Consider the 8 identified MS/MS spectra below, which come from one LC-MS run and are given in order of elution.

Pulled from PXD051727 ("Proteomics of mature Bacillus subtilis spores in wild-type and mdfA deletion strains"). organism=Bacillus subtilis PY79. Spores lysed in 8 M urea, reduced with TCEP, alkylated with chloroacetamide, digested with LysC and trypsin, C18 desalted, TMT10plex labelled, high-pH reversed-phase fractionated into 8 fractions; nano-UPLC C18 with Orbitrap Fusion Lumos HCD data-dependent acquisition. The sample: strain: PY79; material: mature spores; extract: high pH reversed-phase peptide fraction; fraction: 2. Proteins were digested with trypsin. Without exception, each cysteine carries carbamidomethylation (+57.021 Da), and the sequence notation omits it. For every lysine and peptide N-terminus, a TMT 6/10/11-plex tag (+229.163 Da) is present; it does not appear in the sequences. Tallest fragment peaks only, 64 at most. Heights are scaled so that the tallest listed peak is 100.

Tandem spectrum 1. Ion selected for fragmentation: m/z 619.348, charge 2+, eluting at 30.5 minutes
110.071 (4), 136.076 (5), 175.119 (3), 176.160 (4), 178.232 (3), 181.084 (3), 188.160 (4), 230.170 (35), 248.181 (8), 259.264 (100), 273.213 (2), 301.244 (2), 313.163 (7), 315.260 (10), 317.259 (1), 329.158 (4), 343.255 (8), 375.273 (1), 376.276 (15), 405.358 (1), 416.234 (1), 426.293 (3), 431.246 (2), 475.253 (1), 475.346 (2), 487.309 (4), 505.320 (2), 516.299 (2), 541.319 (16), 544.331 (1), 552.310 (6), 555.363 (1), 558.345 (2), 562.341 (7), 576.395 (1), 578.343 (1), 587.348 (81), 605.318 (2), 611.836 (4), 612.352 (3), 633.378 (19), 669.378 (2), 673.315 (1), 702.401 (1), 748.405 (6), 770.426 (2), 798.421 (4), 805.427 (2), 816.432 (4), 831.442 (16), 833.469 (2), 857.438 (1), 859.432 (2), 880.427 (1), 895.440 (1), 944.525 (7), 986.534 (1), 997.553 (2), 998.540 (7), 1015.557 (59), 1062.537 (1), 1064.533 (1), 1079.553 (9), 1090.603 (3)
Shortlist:
#1 LM[Oxidation]N[Deamidated]AGEK (probable, 90%)
Formula: C47[13C]8H94N10[15N]2O17S
Matched intensity: 45%
Backbone bonds with an ion: 6 of 6
Protein: General stress protein 26 (ydaG, P80238)
Neutral mass: 1236.681 Da
Assigned peaks:
110.071 4 none
136.076 5 none
175.119 3 none
176.160 4 none
178.232 3 none
181.084 3 none
188.160 4 none
230.170 35 tag ion
248.181 8 none
259.264 100 none
273.213 2 none
301.244 2 none
313.163 7 none
315.260 10 a1
317.259 1 none
329.158 4 none
343.255 8 b1
375.273 1 none
376.276 15 y1
405.358 1 none
416.234 1 none
426.293 3 b2-CH4SO
431.246 2 none
475.253 1 none
475.346 2 none
487.309 4 y2-H2O
505.320 2 y2
516.299 2 none
541.319 16 b3-CH4SO
544.331 1 y3-H2O
552.310 6 none
555.363 1 none
558.345 2 none
562.341 7 y3
576.395 1 none
578.343 1 none
587.348 81 parent-CH4SO++
605.318 2 b3
611.836 4 none
612.352 3 b4-CH4SO
633.378 19 y4
669.378 2 b5-CH4SO
673.315 1 none
702.401 1 none
748.405 6 y5
770.426 2 none
798.421 4 b6-CH4SO
805.427 2 none
816.432 4 none
831.442 16 y6-CH4SO
833.469 2 none
857.438 1 none
859.432 2 none
880.427 1 none
895.440 1 y6
944.525 7 none
986.534 1 none
997.553 2 none
998.540 7 none
1015.557 59 none
1062.537 1 none
1064.533 1 none
1079.553 9 none
1090.603 3 none

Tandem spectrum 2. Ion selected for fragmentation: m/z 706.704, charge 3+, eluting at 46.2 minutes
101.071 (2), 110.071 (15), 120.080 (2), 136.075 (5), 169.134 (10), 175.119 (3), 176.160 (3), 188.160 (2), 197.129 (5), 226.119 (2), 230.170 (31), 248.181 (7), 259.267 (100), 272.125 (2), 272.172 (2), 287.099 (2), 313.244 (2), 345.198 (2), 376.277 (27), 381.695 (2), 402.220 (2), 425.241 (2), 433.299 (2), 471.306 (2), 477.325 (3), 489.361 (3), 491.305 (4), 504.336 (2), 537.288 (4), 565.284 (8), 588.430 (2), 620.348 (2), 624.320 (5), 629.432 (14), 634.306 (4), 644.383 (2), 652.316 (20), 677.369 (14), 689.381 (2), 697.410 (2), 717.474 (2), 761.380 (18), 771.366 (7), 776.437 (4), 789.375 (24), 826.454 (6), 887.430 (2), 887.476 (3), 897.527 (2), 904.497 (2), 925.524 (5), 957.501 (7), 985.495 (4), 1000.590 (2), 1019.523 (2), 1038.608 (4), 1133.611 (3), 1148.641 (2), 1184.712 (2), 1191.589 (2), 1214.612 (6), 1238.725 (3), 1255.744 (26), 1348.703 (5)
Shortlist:
#1 DGYSHPVLDQVGEDK isolated at M+1 (secure, 99%)
Formula: C87[13C]8H147N21[15N]2O31
Matched intensity: 47%
Backbone bonds with an ion: 13 of 14
Protein: UDP-N-acetylglucosamine 2-epimerase (mnaA, P39131)
Neutral mass: 2117.090 Da (M+1 peak)
Assigned peaks:
101.071 2 immonium Q
110.071 15 immonium H
120.080 2 none
136.075 5 immonium Y
169.134 10 none
175.119 3 none
176.160 3 none
188.160 2 none
197.129 5 none
226.119 2 none
230.170 31 tag ion
248.181 7 none
259.267 100 none
272.125 2 none
272.172 2 none
287.099 2 none
313.244 2 none
345.198 2 b1
376.277 27 y1
381.695 2 none
402.220 2 b2
425.241 2 internal-PVLD
433.299 2 none
471.306 2 none
477.325 3 none
489.361 3 none
491.305 4 y2
504.336 2 none
537.288 4 a3
565.284 8 b3
588.430 2 none
620.348 2 y3
624.320 5 a4
629.432 14 none
634.306 4 b4-H2O
644.383 2 none
652.316 20 b4
677.369 14 y4
689.381 2 none
697.410 2 none
717.474 2 none
761.380 18 a5
771.366 7 b5-H2O
776.437 4 y5
789.375 24 b5
826.454 6 none
887.430 2 none
887.476 3 y6-NH3
897.527 2 none
904.497 2 y6
925.524 5 none
957.501 7 a7
985.495 4 b7
1000.590 2 none
1019.523 2 y7
1038.608 4 none
1133.611 3 none
1148.641 2 none
1184.712 2 none
1191.589 2 none
1214.612 6 none
1238.725 3 none
1255.744 26 none
1348.703 5 none

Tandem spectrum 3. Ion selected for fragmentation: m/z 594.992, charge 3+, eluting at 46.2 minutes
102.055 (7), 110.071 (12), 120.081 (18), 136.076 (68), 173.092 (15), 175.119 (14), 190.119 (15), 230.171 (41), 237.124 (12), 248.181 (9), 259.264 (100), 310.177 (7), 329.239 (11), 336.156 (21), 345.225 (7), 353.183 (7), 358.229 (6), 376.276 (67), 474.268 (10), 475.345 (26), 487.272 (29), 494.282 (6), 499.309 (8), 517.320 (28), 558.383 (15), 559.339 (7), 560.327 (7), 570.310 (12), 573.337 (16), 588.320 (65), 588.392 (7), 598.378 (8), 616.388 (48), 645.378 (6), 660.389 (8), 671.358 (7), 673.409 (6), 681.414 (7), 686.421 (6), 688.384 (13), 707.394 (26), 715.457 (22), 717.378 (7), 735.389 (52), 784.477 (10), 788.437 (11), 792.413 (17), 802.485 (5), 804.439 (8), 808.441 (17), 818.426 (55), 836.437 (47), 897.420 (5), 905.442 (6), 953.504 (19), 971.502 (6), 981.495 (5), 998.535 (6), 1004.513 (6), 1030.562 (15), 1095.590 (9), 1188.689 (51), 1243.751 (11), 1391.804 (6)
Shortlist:
#1 VSTVVSEN[Deamidated]DM[Oxidation]VK (probable, 85%)
#2 VSTVVSENDM[Oxidation]VK isolated at M+1 (outside chance, 5%)
Either deamidation, or the instrument picked a heavier isotope.
Formula: C70[13C]8H133N15[15N]2O27S
Matched intensity: 27%
Backbone bonds with an ion: 7 of 11
Neutral mass: 1781.954 Da
Assigned peaks under the best match:
102.055 7 immonium E
110.071 12 none
120.081 18 none
136.076 68 none
173.092 15 none
175.119 14 none
190.119 15 none
230.171 41 tag ion
237.124 12 none
248.181 9 none
259.264 100 none
310.177 7 none
329.239 11 b1
336.156 21 none
345.225 7 none
353.183 7 none
358.229 6 none
376.276 67 y1
474.268 10 none
475.345 26 y2
487.272 29 none
494.282 6 none
499.309 8 b3-H2O
517.320 28 b3
558.383 15 y3-CH4SO
559.339 7 none
560.327 7 none
570.310 12 none
573.337 16 none
588.320 65 none
588.392 7 a4
598.378 8 b4-H2O
616.388 48 b4
645.378 6 none
660.389 8 none
671.358 7 none
673.409 6 y4-CH4SO
681.414 7 none
686.421 6 none
688.384 13 none
707.394 26 none
715.457 22 b5
717.378 7 none
735.389 52 none
784.477 10 b6-H2O
788.437 11 y5-CH4SO
792.413 17 none
802.485 5 b6
804.439 8 none
808.441 17 none
818.426 55 none
836.437 47 none
897.420 5 none
905.442 6 none
953.504 19 none
971.502 6 none
981.495 5 none
998.535 6 none
1004.513 6 y7-CH4SO
1030.562 15 none
1095.590 9 none
1188.689 51 none
1243.751 11 none
1391.804 6 none

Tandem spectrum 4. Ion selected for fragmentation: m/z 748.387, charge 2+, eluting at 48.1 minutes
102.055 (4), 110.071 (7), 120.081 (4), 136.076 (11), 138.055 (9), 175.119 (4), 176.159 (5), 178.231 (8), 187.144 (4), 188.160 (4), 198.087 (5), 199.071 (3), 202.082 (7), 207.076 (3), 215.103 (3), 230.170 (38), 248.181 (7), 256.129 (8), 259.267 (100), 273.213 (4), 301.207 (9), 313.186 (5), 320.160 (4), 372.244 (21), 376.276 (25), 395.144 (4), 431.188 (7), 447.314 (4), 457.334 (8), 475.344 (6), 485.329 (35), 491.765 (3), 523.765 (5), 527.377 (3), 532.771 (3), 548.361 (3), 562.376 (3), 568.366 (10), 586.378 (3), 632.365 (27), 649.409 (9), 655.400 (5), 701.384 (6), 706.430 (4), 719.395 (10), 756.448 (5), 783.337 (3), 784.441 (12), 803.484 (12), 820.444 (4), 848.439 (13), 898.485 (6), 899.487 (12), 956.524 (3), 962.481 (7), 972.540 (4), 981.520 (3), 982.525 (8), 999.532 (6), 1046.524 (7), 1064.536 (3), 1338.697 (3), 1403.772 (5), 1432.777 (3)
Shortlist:
#1 AAIM[Oxidation]SENTISNV isolated at M+1 (probable, 95%)
Formula: C59[13C]4H108N15[15N]O23S
Matched intensity: 42%
Backbone bonds with an ion: 7 of 11
Protein: 3-isopropylmalate dehydrogenase (leuB, P05645)
Neutral mass: 1494.759 Da (M+1 peak)
Assigned peaks:
102.055 4 immonium E
110.071 7 none
120.081 4 none
136.076 11 none
138.055 9 none
175.119 4 none
176.159 5 none
178.231 8 none
187.144 4 none
188.160 4 none
198.087 5 none
199.071 3 none
202.082 7 none
207.076 3 none
215.103 3 y2-NH3
230.170 38 tag ion
248.181 7 none
256.129 8 none
259.267 100 none
273.213 4 a1
301.207 9 b1
313.186 5 none
320.160 4 none
372.244 21 b2
376.276 25 none
395.144 4 none
431.188 7 none
447.314 4 none
457.334 8 a3
475.344 6 none
485.329 35 b3
491.765 3 none
523.765 5 none
527.377 3 none
532.771 3 none
548.361 3 none
562.376 3 none
568.366 10 b4-CH4SO
586.378 3 none
632.365 27 b4
649.409 9 none
655.400 5 b5-CH4SO
701.384 6 b5-H2O
706.430 4 none
719.395 10 b5
756.448 5 none
783.337 3 none
784.441 12 b6-CH4SO
803.484 12 none
820.444 4 a6
848.439 13 b6
898.485 6 b7-CH4SO
899.487 12 b7-CH4SO isotope
956.524 3 none
962.481 7 b7
972.540 4 none
981.520 3 none
982.525 8 none
999.532 6 b8-CH4SO
1046.524 7 none
1064.536 3 none
1338.697 3 none
1403.772 5 none
1432.777 3 none

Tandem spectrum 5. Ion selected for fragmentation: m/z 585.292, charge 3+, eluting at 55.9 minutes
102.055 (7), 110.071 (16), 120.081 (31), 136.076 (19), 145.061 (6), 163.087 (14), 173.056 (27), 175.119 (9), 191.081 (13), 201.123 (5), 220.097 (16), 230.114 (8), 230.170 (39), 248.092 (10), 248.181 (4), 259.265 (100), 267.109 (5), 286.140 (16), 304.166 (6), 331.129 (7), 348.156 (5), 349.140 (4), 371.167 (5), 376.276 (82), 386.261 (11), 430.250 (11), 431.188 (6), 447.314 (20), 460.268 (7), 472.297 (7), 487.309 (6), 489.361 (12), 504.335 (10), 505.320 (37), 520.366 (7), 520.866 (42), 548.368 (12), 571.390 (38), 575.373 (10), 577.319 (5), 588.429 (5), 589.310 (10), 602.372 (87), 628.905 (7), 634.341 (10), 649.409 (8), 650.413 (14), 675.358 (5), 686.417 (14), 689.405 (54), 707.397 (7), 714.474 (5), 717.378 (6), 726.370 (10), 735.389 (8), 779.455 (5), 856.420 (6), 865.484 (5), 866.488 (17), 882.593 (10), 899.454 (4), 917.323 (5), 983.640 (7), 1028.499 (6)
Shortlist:
#1 AEFGTYEHEWVR isolated at M+1 (probable, 90%)
Formula: C78[13C]4H114N19[15N]O23
Matched intensity: 19%
Backbone bonds with an ion: 8 of 11
Protein: Uncharacterized protein YtxK (ytxK, P37876)
Neutral mass: 1752.854 Da (M+1 peak)
Assigned peaks:
102.055 7 immonium E
110.071 16 immonium H
120.081 31 immonium F
136.076 19 immonium Y
145.061 6 none
163.087 14 none
173.056 27 none
175.119 9 y1
191.081 13 none
201.123 5 none
220.097 16 none
230.114 8 none
230.170 39 tag ion
248.092 10 none
248.181 4 none
259.265 100 none
267.109 5 none
286.140 16 none
304.166 6 none
331.129 7 none
348.156 5 none
349.140 4 none
371.167 5 none
376.276 82 none
386.261 11 none
430.250 11 b2
431.188 6 none
447.314 20 none
460.268 7 y3
472.297 7 none
487.309 6 none
489.361 12 none
504.335 10 none
505.320 37 none
520.366 7 none
520.866 42 none
548.368 12 none
571.390 38 none
575.373 10 none
577.319 5 b3
588.429 5 none
589.310 10 y4
602.372 87 none
628.905 7 none
634.341 10 b4
649.409 8 none
650.413 14 none
675.358 5 none
686.417 14 none
689.405 54 none
707.397 7 a5
714.474 5 none
717.378 6 b5-H2O
726.370 10 y5
735.389 8 b5
779.455 5 none
856.420 6 none
865.484 5 none
866.488 17 none
882.593 10 none
899.454 4 none
917.323 5 none
983.640 7 none
1028.499 6 none

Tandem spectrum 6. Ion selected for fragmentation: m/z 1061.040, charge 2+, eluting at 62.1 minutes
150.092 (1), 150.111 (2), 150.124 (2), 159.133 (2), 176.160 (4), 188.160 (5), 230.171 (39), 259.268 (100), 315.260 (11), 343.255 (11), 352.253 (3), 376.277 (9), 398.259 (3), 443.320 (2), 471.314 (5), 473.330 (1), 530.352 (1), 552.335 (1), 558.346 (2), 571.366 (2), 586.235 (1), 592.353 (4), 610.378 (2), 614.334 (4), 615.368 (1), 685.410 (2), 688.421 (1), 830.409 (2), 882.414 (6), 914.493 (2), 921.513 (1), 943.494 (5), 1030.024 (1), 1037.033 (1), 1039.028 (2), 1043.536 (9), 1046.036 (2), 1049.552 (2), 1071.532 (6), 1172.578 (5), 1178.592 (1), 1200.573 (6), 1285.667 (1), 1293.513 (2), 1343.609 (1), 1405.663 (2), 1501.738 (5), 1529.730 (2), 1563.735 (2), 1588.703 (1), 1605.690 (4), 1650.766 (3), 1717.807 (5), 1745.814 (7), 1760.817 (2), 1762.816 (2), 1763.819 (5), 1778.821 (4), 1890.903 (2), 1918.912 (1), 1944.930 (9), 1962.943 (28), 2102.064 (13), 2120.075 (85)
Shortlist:
#1 LQSGTGFEELSESEK, carrying a sodium ion in place of a proton (+21.982 Da) at an undetermined site (probable, 90%)
Protein: FMN-dependent NADH:quinone oxidoreductase 2 (azoR2, O32224)
Neutral mass: 2120.065 Da
Assigned peaks:
150.092 1 none
150.111 2 none
150.124 2 none
159.133 2 none
176.160 4 none
188.160 5 none
230.171 39 tag ion
259.268 100 none
315.260 11 a1
343.255 11 b1
352.253 3 none
376.277 9 y1
398.259 3 none
443.320 2 a2
471.314 5 b2
473.330 1 none
530.352 1 a3
552.335 1 none
558.346 2 b3
571.366 2 none
586.235 1 none
592.353 4 y3
610.378 2 none
614.334 4 none
615.368 1 b4
685.410 2 none
688.421 1 none
830.409 2 none
882.414 6 none
914.493 2 none
921.513 1 y6
943.494 5 none
1030.024 1 none
1037.033 1 none
1039.028 2 none
1043.536 9 a8
1046.036 2 none
1049.552 2 none
1071.532 6 b8
1172.578 5 a9
1178.592 1 none
1200.573 6 b9
1285.667 1 none
1293.513 2 none
1343.609 1 none
1405.663 2 y10
1501.738 5 a12
1529.730 2 b12
1563.735 2 y12
1588.703 1 none
1605.690 4 none
1650.766 3 y13
1717.807 5 a14
1745.814 7 b14
1760.817 2 y14-H2O
1762.816 2 none
1763.819 5 none
1778.821 4 y14
1890.903 2 none
1918.912 1 none
1944.930 9 none
1962.943 28 none
2102.064 13 none
2120.075 85 none

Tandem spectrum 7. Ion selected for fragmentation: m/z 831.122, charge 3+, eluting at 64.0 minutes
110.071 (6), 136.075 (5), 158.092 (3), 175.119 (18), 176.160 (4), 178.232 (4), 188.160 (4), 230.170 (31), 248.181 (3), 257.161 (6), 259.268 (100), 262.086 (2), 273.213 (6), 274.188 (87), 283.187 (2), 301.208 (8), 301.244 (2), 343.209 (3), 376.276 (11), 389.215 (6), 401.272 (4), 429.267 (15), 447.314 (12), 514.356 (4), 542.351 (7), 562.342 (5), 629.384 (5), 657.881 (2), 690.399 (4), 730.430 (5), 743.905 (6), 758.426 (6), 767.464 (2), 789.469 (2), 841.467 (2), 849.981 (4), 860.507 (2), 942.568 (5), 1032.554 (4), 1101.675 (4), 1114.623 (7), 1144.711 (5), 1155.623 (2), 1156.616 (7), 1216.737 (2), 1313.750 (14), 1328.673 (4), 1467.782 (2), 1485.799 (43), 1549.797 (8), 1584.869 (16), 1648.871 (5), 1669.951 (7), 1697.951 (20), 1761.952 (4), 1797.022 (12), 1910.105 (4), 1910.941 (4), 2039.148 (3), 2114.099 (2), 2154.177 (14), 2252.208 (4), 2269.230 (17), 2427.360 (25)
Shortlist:
#1 AQISEM[Oxidation]KDGDVLVLEN[Deamidated]VR (secure, 99%)
Formula: C101[13C]8H185N25[15N]2O36S
Matched intensity: 57%
Backbone bonds with an ion: 12 of 17
Protein: Phosphoglycerate kinase (pgk, P40924)
Neutral mass: 2490.344 Da
Assigned peaks:
110.071 6 none
136.075 5 none
158.092 3 y1-NH3
175.119 18 y1
176.160 4 none
178.232 4 none
188.160 4 none
230.170 31 tag ion
248.181 3 none
257.161 6 y2-NH3
259.268 100 none
262.086 2 none
273.213 6 a1
274.188 87 y2
283.187 2 none
301.208 8 b1
301.244 2 none
343.209 3 none
376.276 11 none
389.215 6 y3
401.272 4 a2
429.267 15 b2
447.314 12 none
514.356 4 a3
542.351 7 b3
562.342 5 none
629.384 5 b4
657.881 2 none
690.399 4 none
730.430 5 a5
743.905 6 none
758.426 6 b5
767.464 2 none
789.469 2 none
841.467 2 b6-CH4SO
849.981 4 none
860.507 2 none
942.568 5 y8
1032.554 4 none
1101.675 4 none
1114.623 7 y10
1144.711 5 none
1155.623 2 none
1156.616 7 none
1216.737 2 none
1313.750 14 b8-CH4SO
1328.673 4 none
1467.782 2 none
1485.799 43 b10-CH4SO
1549.797 8 b10
1584.869 16 b11-CH4SO
1648.871 5 b11
1669.951 7 none
1697.951 20 b12-CH4SO
1761.952 4 b12
1797.022 12 b13-CH4SO
1910.105 4 b14-CH4SO
1910.941 4 none
2039.148 3 b15-CH4SO
2114.099 2 none
2154.177 14 b16-CH4SO
2252.208 4 none
2269.230 17 none
2427.360 25 none

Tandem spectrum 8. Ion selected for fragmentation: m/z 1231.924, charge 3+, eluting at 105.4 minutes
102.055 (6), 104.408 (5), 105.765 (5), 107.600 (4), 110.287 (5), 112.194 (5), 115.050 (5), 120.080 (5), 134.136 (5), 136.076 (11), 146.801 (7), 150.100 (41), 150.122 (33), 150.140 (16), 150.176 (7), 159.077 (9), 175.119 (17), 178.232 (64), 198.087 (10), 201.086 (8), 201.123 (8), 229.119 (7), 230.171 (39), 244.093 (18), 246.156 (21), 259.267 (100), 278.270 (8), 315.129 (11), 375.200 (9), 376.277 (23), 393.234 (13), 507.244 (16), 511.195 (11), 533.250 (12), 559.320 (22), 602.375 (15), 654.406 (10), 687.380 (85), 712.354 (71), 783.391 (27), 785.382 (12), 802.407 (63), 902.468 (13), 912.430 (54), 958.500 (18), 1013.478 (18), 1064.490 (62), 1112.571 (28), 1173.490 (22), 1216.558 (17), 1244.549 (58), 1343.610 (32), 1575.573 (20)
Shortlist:
#1 YGFDAETCAVLTSIDEQSADIAM[Oxidation]GVDQALEAR isolated at M+2 (probable, 90%)
Formula: C153[13C]4H248N39[15N]O58S2
Matched intensity: 57%
Backbone bonds with an ion: 14 of 31
Protein: S-adenosylmethionine synthase (metK, P54419)
Neutral mass: 3692.750 Da (M+2 peak)
Assigned peaks:
102.055 6 immonium E
104.408 5 none
105.765 5 none
107.600 4 none
110.287 5 none
112.194 5 none
115.050 5 none
120.080 5 immonium F
134.136 5 none
136.076 11 immonium Y
146.801 7 none
150.100 41 none
150.122 33 none
150.140 16 none
150.176 7 none
159.077 9 internal-SA
175.119 17 y1
178.232 64 none
198.087 10 none
201.086 8 internal-AE
201.123 8 internal-SI
229.119 7 internal-ID
230.171 39 tag ion
244.093 18 internal-DQ
246.156 21 y2
259.267 100 none
278.270 8 none
315.129 11 internal-DQA
375.200 9 y3
376.277 23 none
393.234 13 b1
507.244 16 none
511.195 11 none
533.250 12 none
559.320 22 y5
602.375 15 none
654.406 10 none
687.380 85 y6
712.354 71 b4
783.391 27 b5
785.382 12 y7-NH3
802.407 63 y7
902.468 13 none
912.430 54 b6
958.500 18 y9
1013.478 18 b7
1064.490 62 none
1112.571 28 y11-CH4SO
1173.490 22 none
1216.558 17 a9
1244.549 58 b9
1343.610 32 b10
1575.573 20 none